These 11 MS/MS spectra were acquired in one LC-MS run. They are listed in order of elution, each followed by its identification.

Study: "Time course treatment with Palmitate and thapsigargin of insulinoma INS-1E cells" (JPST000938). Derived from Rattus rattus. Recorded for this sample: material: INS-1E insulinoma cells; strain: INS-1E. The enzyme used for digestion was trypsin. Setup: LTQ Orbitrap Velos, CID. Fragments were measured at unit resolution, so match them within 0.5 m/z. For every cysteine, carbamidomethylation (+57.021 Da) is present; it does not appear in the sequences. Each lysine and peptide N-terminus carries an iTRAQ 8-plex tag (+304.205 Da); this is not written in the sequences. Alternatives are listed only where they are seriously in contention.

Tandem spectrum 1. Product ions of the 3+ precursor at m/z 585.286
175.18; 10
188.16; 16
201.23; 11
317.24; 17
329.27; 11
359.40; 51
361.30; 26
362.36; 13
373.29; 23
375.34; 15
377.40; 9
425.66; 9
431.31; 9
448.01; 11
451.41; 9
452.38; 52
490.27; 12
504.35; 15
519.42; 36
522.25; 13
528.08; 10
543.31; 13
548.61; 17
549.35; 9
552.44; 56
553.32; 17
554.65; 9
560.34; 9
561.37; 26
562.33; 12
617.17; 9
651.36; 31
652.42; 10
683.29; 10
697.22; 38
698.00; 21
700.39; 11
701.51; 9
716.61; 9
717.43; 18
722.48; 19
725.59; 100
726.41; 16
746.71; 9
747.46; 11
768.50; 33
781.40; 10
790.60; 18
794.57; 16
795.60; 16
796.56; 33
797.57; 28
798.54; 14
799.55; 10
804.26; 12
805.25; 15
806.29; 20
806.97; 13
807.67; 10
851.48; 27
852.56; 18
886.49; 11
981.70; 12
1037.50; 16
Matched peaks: y1 = 175.18 | y3 = 361.30 | y4 = 490.27 | y5 = 561.37 | y6 = 717.43 | y6^2 = 359.40 | y8^2 = 452.38 | y10^2 = 552.44 | y11^2 = 617.17 | b2 = 522.25 | b3 = 651.36 | b4 = 722.48 | b5 = 851.48 | b7 = 1037.50 | b7^2 = 519.42 | b12^2 = 790.60 | b2-H2O = 504.35 | y5-H2O or y10-H2O^2 = 543.31 | y12^2 or b10^2 = 697.22 | y5 13C = 562.33 | b3 13C = 652.42 | b5 13C = 852.56
Candidate sequences:
1) GCEAEADRAEVSR (prob. 99%)
Modified residues: only the fixed ones | Elemental formula: C62[13C]7H116N23[15N]O27S | Intensity explained: 44% | Backbone bonds with an ion: 9 of 12 | Order not fixed by the main ion series: G1-C2, A6-D7, V11-S12

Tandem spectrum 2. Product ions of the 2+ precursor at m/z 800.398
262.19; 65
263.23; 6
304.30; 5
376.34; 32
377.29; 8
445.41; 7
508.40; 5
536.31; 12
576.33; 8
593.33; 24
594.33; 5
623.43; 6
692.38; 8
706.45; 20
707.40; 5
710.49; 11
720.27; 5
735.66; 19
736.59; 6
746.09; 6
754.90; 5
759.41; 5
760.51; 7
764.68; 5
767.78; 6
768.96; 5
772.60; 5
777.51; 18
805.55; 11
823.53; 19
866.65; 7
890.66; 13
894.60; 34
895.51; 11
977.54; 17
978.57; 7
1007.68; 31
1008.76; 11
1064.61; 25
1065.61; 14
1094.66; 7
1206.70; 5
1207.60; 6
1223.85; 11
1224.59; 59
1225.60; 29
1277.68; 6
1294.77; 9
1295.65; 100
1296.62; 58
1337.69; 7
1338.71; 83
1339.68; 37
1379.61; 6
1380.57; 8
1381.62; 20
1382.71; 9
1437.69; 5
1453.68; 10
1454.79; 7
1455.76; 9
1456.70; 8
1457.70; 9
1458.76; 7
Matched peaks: y2 = 262.19 | y3 = 377.29 | y5 = 593.33 | y6 = 706.45 | y7 = 777.51 | y8 = 890.66 | y9 = 977.54 | y10 = 1064.61 | y11 = 1224.59 | b1 = 376.34 | b2 = 536.31 | b3 = 623.43 | b4 = 710.49 | b5 = 823.53 | b6 = 894.60 | b7 = 1007.68 | b8 = 1094.66 | b9 = 1223.85 | b10 = 1338.71 | y5-NH3 = 576.33 | y7-H2O = 759.41 | y7-NH3 = 760.51 | y11-NH3 = 1207.60 | b4-H2O = 692.38 | b5-H2O = 805.55 | a2 = 508.40 | a6 = 866.65 | y5 13C = 594.33 | y6 13C = 707.40 | b6 13C = 895.51 | y9 13C = 978.57 | b7 13C = 1008.76 | y10 13C = 1065.61 | y11 13C = 1225.60 | b10 13C = 1339.68
Candidate sequences:
1) ACSSLALSEDSR (prob. 99%)
Modified residues: only the fixed ones | Elemental formula: C57[13C]7H110N19[15N]O25S | Intensity explained: 65% | Backbone bonds with an ion: 10 of 11 | Order not fixed by the main ion series: S11-R12

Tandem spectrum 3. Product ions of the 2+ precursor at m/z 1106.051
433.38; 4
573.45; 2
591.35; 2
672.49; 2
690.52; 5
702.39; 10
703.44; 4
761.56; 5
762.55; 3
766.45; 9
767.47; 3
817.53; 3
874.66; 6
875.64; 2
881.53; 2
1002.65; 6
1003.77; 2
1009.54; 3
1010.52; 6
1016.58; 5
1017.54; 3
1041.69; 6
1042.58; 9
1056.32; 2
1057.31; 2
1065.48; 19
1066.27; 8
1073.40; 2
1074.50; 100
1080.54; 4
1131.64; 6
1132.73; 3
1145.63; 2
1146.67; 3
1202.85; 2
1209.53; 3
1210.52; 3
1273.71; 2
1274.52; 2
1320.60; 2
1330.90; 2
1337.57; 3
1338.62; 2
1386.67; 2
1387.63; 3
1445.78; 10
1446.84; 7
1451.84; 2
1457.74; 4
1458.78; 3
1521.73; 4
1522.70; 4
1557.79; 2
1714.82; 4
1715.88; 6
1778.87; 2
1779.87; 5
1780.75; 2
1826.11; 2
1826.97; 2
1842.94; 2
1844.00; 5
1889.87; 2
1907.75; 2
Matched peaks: y7 = 766.45 | y8 = 881.53 | y9 = 1009.54 | y10 = 1080.54 | y11 = 1209.53 | y12 = 1337.57 | y14 = 1521.73 | y17 = 1778.87 | b1 = 433.38 | b3 = 591.35 | b4 = 690.52 | b5 = 761.56 | b6 = 874.66 | b7 = 1002.65 | b8 = 1131.64 | b10 = 1330.90 | b11 = 1445.78 | y12-NH3 = 1320.60 | b3-H2O = 573.45 | b4-H2O = 672.49 | b5 13C = 762.55 | y7 13C = 767.47 | b6 13C = 875.64 | b7 13C = 1003.77 | b8 13C = 1132.73 | y12 13C = 1338.62 | b11 13C = 1446.84 | y14 13C = 1522.70
Candidate sequences:
1) QGTVALQEAQDTM[Oxidation]QGTGR (prob. 99%)
Modified residues: oxidation on M13 | Elemental formula: C82[13C]7H151N28[15N]O34S | Intensity explained: 31% | Backbone bonds with an ion: 10 of 17 | Order not fixed by the main ion series: G2-T3, T12-R18

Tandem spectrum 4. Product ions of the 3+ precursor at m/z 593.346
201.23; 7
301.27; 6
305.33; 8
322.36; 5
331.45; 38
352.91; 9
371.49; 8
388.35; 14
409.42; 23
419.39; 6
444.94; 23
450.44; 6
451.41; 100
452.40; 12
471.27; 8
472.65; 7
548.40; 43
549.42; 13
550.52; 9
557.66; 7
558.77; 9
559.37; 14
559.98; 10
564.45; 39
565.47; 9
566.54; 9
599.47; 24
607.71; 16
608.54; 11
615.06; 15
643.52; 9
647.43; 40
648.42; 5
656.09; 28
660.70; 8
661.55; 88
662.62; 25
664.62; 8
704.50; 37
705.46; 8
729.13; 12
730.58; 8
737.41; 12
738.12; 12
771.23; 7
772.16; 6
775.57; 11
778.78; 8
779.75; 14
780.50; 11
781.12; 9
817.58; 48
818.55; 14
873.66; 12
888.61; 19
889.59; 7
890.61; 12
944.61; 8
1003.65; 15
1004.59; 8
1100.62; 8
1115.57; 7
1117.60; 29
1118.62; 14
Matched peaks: y1 = 451.41 | y2 = 564.45 | y3 = 661.55 | y3^2 = 331.45 | y4 = 775.57 | y4^2 = 388.35 | y5 = 890.61 | y8^2 = 566.54 | b1 = 419.39 | b2 = 548.40 | b3 = 647.43 | b4 = 704.50 | b4^2 = 352.91 | b5 = 817.58 | b5^2 = 409.42 | b6 = 888.61 | b6^2 = 444.94 | b7 = 1003.65 | b8 = 1117.60 | b8^2 = 559.37 | b10^2 = 664.62 | y3-H2O = 643.52 | y6-NH3 = 944.61 | b8-NH3 = 1100.62 | y1 13C = 452.40 | b2 13C = 549.42 | y2 13C = 565.47 | b3 13C = 648.42 | y3 13C = 662.62 | b4 13C = 705.46 | b5 13C = 818.55 | b6 13C = 889.59 | b7 13C = 1004.59 | b8 13C = 1118.62
Candidate sequences:
1) NEVGLADNPLK (prob. 99%)
Modified residues: only the fixed ones | Elemental formula: C64[13C]14H132N20[15N]2O24 | Intensity explained: 71% | Backbone bonds with an ion: 10 of 10 | Order not fixed by the main ion series: none

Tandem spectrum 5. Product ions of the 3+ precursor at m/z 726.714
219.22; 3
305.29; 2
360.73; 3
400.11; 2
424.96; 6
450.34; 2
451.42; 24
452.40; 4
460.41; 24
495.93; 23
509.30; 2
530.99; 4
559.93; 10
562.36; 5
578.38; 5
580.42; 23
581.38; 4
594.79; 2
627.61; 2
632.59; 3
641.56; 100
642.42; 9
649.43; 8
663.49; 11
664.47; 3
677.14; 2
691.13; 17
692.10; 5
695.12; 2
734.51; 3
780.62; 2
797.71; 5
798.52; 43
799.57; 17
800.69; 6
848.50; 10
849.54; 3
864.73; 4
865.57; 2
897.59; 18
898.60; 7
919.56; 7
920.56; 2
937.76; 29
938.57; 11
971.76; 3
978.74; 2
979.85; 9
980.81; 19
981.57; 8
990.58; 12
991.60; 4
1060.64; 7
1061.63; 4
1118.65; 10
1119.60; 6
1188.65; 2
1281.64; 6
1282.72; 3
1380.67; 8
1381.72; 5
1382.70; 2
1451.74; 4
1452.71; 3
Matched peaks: y1 = 451.42 | y2 = 580.42 | y4 = 798.52 | y5 = 897.59 | y6 = 1060.64 | y6^2 = 530.99 | y7 = 1188.65 | y7^2 = 594.79 | b3 = 578.38 | b4 = 649.43 | b6 = 848.50 | b7 = 919.56 | b7^2 = 460.41 | b8 = 990.58 | b8^2 = 495.93 | b9 = 1118.65 | b9^2 = 559.93 | b10 = 1281.64 | b10^2 = 641.56 | b11 = 1380.67 | b11^2 = 691.13 | b12 = 1451.74 | b14^2 = 864.73 | y2-H2O = 562.36 | y1 13C = 452.40 | y2 13C = 581.38 | y4 13C = 799.57 | y5 13C = 898.60 | b7 13C = 920.56 | b8 13C = 991.60 | y6 13C = 1061.63 | b9 13C = 1119.60 | b10 13C = 1282.72 | b11 13C = 1381.72 | b12 13C = 1452.71
Candidate sequences:
1) GTDAAQAAQYVAM[Oxidation]EK (prob. 99%)
Modified residues: oxidation on M13 | Elemental formula: C79[13C]14H152N24[15N]2O31S | Intensity explained: 72% | Backbone bonds with an ion: 11 of 14 | Order not fixed by the main ion series: G1-D3, A5-Q6

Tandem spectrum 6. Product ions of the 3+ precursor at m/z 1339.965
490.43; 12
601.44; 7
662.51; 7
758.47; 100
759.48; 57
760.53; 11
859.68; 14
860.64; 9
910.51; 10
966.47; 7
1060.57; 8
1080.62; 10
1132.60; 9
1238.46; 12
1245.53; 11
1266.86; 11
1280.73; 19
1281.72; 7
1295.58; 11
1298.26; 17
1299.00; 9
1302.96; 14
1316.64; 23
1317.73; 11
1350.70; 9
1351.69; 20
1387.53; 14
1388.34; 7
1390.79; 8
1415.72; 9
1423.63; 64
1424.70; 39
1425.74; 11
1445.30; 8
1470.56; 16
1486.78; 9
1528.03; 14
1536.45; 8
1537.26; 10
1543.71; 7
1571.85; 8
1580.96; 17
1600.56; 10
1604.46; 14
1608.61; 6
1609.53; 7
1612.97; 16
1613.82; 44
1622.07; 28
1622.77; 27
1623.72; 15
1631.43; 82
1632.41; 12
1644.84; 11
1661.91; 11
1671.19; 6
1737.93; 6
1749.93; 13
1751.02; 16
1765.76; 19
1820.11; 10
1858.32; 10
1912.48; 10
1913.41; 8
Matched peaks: y6 = 758.47 | y7 = 859.68 | y9 = 1060.57 | y11 = 1245.53 | y12 = 1316.64 | y13 = 1415.72 | y14 = 1486.78 | y15 = 1543.71 | y25^2 = 1298.26 | y27^2 = 1390.79 | y31^2 = 1608.61 | b2 = 490.43 | b8 = 1080.62 | b11 = 1295.58 | b12 = 1423.63 | b16 = 1749.93 | b23^2 = 1266.86 | b25^2 = 1351.69 | b26^2 = 1387.53 | b35^2 = 1858.32 | y36-H2O^2 = 1820.11 | b15-NH3 = 1661.91 | b31-H2O^2 = 1622.07 | b22^2 or b10 = 1238.46 | y6 13C = 759.48 | y7 13C = 860.64 | y12 13C = 1317.73 | b12 13C = 1424.70 | b16 13C = 1751.02
Candidate sequences:
1) GQPGSAYDGTGQPSAAYLSM[Oxidation]SQGAVANANSTPPPYER (prob. 90%)
Modified residues: oxidation on M20 | Elemental formula: C164[13C]7H261N48[15N]O61S | Intensity explained: 53% | Backbone bonds with an ion: 16 of 36 | Order not fixed by the main ion series: G1-Q2, P3-A6, Y7-D8, G9-T10, P13-A16, Y17-Q22, N27-A28, N29-S30, P32-Y35, E36-R37

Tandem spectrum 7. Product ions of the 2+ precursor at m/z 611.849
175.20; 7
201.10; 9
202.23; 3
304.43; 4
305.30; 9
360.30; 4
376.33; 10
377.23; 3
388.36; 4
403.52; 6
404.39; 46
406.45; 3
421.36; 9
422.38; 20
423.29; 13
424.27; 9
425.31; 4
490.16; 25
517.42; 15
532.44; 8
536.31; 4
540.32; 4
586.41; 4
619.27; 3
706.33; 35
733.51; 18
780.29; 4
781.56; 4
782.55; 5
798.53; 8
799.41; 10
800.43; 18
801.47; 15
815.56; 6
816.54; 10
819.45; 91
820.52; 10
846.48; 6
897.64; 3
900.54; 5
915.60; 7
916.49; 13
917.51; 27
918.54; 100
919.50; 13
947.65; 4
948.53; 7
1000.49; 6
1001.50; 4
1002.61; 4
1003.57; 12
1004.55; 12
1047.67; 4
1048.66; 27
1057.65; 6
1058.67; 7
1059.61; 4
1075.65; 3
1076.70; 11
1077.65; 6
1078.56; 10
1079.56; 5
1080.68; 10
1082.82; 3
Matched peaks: y1 = 175.20 | y3 = 377.23 | y4 = 490.16 | y5 = 619.27 | y6 = 706.33 | y7 = 819.45 | b1 = 404.39 | b2 = 517.42 | b4 = 733.51 | b5 = 846.48 | b7 = 1048.66 | b3-H2O = 586.41 | b6-H2O = 915.60 | a1 = 376.33 | y7 13C = 820.52
Candidate sequences:
1) VLSELSDR (prob. 99%)
Modified residues: only the fixed ones | Elemental formula: C45[13C]7H91N14[15N]O18 | Intensity explained: 39% | Backbone bonds with an ion: 6 of 7 | Order not fixed by the main ion series: S6-D7

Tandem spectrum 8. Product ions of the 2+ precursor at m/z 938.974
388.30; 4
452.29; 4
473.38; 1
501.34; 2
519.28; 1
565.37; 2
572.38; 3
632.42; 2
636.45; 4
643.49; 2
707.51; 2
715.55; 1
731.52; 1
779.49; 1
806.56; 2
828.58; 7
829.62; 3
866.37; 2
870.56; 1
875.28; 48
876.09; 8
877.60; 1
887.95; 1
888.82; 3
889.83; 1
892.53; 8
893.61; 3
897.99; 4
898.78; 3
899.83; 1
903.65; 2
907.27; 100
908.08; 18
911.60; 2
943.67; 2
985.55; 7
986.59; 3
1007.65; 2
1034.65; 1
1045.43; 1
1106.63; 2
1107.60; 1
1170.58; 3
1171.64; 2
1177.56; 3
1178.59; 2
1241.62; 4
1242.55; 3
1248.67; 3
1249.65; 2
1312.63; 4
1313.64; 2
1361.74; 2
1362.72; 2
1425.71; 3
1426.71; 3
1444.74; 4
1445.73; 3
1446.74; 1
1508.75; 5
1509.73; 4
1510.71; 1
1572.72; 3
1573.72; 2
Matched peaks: y4 = 519.28 | y5 = 632.42 | y7 = 892.53 | y9 = 1170.58 | y10 = 1241.62 | y11 = 1312.63 | y12 = 1425.71 | b1 = 452.29 | b3 = 636.45 | b4 = 707.51 | b5 = 870.56 | b6 = 985.55 | y4-H2O = 501.34 | y7 13C = 893.61 | b6 13C = 986.59 | y9 13C = 1171.64 | y10 13C = 1242.55 | y11 13C = 1313.64 | y12 13C = 1426.71
Candidate sequences:
1) M[Oxidation]LAAYDLM[Oxidation]IQESR (prob. 99%)
Modified residues: oxidation on M1 and oxidation on M8 | Elemental formula: C73[13C]7H133N20[15N]O26S2 | Intensity explained: 18% | Backbone bonds with an ion: 8 of 12 | Order not fixed by the main ion series: L7-M8, Q10-R13

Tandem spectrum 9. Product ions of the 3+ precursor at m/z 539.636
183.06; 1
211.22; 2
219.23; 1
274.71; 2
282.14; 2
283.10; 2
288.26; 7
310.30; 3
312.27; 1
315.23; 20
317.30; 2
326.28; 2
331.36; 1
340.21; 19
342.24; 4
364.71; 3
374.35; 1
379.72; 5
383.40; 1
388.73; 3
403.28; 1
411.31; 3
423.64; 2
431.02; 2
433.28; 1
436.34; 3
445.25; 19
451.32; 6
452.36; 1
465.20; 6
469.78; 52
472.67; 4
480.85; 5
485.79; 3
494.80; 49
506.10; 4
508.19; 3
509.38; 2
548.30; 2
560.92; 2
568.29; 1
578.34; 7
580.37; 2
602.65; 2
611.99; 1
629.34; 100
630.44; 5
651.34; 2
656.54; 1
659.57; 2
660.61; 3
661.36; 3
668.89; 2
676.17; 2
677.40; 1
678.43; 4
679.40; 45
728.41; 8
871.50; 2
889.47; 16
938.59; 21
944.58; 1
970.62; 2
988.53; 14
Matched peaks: y2 = 288.26 | y5 = 629.34 | y5^2 = 315.23 | y6 = 728.41 | y6^2 = 364.71 | y8 = 938.59 | y8^2 = 469.78 | b1 = 465.20 | b2 = 578.34 | b3 = 679.40 | b3^2 = 340.21 | b5 = 889.47 | b5^2 = 445.25 | b6 = 988.53 | b6^2 = 494.80 | b3-H2O = 661.36 | b5-H2O^2 = 436.34 | b6-H2O^2 = 485.79 | a3 = 651.34 | y5 13C = 630.44
Candidate sequences:
1) CLTPLVPEDLR (prob. 99%)
Modified residues: only the fixed ones | Elemental formula: C64[13C]7H121N18[15N]O21S | Intensity explained: 80% | Backbone bonds with an ion: 6 of 10 | Order not fixed by the main ion series: P4-L5, P7-D9, L10-R11

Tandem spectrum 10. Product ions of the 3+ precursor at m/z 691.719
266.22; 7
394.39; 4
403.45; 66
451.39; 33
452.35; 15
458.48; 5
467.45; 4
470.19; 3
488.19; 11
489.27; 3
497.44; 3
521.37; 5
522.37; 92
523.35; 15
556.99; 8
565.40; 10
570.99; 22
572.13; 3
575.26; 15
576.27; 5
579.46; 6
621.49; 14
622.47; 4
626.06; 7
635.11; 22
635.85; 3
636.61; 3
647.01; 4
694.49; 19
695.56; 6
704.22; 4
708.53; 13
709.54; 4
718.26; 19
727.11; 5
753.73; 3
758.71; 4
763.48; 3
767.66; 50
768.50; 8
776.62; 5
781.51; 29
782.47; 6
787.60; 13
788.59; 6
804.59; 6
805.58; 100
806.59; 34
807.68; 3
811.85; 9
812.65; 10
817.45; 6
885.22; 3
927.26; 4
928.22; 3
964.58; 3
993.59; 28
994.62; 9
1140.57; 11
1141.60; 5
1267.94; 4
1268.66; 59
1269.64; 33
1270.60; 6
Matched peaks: y1 = 451.39 | y2 = 522.37 | y3 = 621.49 | y4 = 708.53 | y5 = 805.58 | y5^2 = 403.45 | y6^2 = 467.45 | y9^2 = 647.01 | b2 = 565.40 | b3 = 694.49 | b4 = 781.51 | b6 = 993.59 | b6^2 = 497.44 | b7 = 1140.57 | b7^2 = 570.99 | b8 = 1268.66 | b8^2 = 635.11 | b10^2 = 727.11 | b11^2 = 776.62 | y5-H2O = 787.60 | b4-H2O = 763.48 | b11-H2O^2 = 767.66 | y12^2 or b12^2 = 811.85 | y2 13C = 523.35 | y3 13C = 622.47 | b3 13C = 695.56 | y4 13C = 709.54 | b4 13C = 782.47 | y5 13C = 806.59 | b6 13C = 994.62 | b7 13C = 1141.60 | b8 13C = 1269.64
Candidate sequences:
1) FLESPDFQPSVAK (prob. 99%)
Modified residues: only the fixed ones | Elemental formula: C82[13C]14H149N21[15N]2O27 | Intensity explained: 79% | Backbone bonds with an ion: 10 of 12 | Order not fixed by the main ion series: F1-L2, P5-D6

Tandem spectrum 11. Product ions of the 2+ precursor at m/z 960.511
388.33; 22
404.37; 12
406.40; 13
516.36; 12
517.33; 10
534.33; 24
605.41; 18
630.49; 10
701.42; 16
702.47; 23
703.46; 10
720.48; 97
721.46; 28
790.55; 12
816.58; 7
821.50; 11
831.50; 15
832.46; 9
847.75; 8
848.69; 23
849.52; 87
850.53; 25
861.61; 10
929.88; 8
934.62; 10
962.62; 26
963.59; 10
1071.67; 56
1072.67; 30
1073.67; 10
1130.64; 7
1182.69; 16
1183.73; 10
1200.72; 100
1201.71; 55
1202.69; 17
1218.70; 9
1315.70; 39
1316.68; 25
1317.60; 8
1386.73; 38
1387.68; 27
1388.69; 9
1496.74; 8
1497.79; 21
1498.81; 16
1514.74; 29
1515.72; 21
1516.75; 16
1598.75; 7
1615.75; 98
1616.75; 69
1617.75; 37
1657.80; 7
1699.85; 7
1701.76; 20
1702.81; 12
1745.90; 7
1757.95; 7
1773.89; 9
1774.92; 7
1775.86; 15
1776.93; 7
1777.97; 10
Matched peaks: y4 = 404.37 | y6 = 630.49 | y7 = 790.55 | y8 = 861.61 | y10 = 1071.67 | y11 = 1200.72 | y12 = 1315.70 | y13 = 1386.73 | y14 = 1514.74 | b1 = 406.40 | b2 = 534.33 | b3 = 605.41 | b4 = 720.48 | b5 = 849.52 | b6 = 962.62 | b8 = 1130.64 | b14 = 1745.90 | y11-H2O = 1182.69 | y14-H2O = 1496.74 | y14-NH3 = 1497.79 | b2-H2O = 516.36 | b4-H2O = 702.47 | b5-H2O = 831.50 | b13-NH3 = 1657.80 | a5 = 821.50 | a6 = 934.62 | y5 or b2-NH3 = 517.33 | b4 13C = 721.46 | b5 13C = 850.53 | b6 13C = 963.59 | y10 13C = 1072.67 | y11-H2O 13C = 1183.73 | y11 13C = 1201.71 | y12 13C = 1316.68 | y13 13C = 1387.68 | y14 13C = 1515.72
Candidate sequences:
1) TQADELPACLLSAAR (prob. 99%)
Modified residues: only the fixed ones | Elemental formula: C74[13C]7H138N23[15N]O27S | Intensity explained: 66% | Backbone bonds with an ion: 11 of 14 | Order not fixed by the main ion series: S12-A14